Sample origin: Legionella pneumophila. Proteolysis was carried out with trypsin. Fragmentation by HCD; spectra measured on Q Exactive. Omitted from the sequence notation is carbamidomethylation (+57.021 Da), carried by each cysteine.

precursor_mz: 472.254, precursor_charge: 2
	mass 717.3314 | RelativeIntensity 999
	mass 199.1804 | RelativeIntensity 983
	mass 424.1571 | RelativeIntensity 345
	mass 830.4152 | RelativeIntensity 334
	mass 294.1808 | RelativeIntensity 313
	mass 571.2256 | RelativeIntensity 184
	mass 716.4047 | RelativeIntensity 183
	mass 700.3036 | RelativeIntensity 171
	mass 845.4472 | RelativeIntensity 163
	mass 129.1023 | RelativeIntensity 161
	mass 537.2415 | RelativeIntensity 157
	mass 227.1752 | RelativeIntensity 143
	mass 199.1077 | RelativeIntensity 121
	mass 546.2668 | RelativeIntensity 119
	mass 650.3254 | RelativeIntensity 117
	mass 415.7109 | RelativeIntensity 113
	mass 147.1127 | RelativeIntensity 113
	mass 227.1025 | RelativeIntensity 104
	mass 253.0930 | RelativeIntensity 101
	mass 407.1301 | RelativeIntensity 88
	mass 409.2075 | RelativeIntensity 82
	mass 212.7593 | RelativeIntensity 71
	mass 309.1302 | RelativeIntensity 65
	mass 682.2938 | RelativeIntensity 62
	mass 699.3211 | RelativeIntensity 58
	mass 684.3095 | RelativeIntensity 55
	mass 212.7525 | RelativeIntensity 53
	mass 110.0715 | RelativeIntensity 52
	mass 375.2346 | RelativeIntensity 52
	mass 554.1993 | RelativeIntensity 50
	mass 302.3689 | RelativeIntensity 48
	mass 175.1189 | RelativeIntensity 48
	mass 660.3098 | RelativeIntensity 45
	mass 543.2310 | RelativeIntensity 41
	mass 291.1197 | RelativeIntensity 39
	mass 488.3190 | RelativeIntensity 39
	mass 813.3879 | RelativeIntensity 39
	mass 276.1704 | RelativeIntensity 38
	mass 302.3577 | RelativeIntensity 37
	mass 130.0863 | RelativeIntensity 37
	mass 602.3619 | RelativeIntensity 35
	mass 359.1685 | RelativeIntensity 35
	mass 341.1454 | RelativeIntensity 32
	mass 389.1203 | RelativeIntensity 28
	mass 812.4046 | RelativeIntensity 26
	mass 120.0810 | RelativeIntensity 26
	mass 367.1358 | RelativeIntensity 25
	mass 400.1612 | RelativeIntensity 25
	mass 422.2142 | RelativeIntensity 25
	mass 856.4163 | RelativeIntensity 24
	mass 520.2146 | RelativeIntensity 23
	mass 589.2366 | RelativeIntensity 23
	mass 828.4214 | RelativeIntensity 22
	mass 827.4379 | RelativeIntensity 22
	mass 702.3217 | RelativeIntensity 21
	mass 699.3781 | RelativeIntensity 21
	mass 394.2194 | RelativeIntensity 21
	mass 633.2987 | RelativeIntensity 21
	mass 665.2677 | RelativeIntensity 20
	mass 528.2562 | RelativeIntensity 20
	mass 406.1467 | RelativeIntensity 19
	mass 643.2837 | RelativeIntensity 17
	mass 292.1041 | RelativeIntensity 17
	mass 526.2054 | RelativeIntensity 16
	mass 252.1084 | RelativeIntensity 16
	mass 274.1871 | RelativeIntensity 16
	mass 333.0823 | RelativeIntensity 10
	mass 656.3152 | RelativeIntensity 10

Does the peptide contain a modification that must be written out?
None to report.

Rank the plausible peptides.
IIGNHDFK
Reliability: 0.99

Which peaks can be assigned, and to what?
y1 (147.1127) | y2 (294.1808) | y3 (409.2075) | y4 (546.2668) | y5 (660.3098) | y6 (717.3314) | y6++ (359.1685) | y7 (830.4152) | y7++ (415.7109) | b2 (227.1752) | b6 (650.3254) | y1-H2O (129.1023) | y1-NH3 (130.0863) | y2-H2O (276.1704) | y4-H2O (528.2562) | y5-NH3 (643.2837) | y6-H2O (699.3211) | y6-NH3 (700.3036) | y7-H2O (812.4046) | y7-NH3 (813.3879) | b6-NH3 (633.2987) | a2 (199.1804) | int(NH) (252.1084) | int(HD) (253.0930) | int(GNH) (309.1302) | int(NHD) (367.1358) | int(HDF) (400.1612) | int(IGNH) (422.2142) | int(GNHD) (424.1571) | Imm-H (110.0715) | Imm-F (120.0810)

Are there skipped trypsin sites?
It has none.

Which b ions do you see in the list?
b2 and b6.